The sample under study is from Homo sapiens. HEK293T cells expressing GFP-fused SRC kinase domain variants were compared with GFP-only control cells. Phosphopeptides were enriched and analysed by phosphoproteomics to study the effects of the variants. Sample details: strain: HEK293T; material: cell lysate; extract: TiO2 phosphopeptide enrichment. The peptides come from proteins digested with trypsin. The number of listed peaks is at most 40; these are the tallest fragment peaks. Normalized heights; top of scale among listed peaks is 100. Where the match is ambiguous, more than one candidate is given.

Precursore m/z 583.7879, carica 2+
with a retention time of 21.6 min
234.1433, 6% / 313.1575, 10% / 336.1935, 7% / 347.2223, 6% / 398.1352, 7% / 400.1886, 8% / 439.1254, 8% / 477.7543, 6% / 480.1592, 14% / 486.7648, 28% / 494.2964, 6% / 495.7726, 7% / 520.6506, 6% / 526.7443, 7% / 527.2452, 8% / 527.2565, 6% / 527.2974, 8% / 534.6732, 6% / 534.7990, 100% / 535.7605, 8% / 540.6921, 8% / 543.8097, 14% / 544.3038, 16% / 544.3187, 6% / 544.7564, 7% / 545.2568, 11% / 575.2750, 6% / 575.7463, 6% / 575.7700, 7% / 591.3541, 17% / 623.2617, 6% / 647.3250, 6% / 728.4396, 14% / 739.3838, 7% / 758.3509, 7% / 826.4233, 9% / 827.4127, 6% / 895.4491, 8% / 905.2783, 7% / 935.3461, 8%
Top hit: RDS(ph)ALQQLR - 0.90
Chemical formula: C44H80N17O18P
Calculated mass: 1165.5605 Da
Error: +0.7 ppm
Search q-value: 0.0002
Protein's organism: Homo sapiens
Order not fixed by the main ion series: R1-D2, A4-L5, Q6-R9
Annotated peaks:
439.1254	b3
527.2974	y4-NH3
534.7990	precursor-H3PO4++
544.3187	y4
575.2750	precursor-NH3++
623.2617	b5
728.4396	y6
895.4491	y7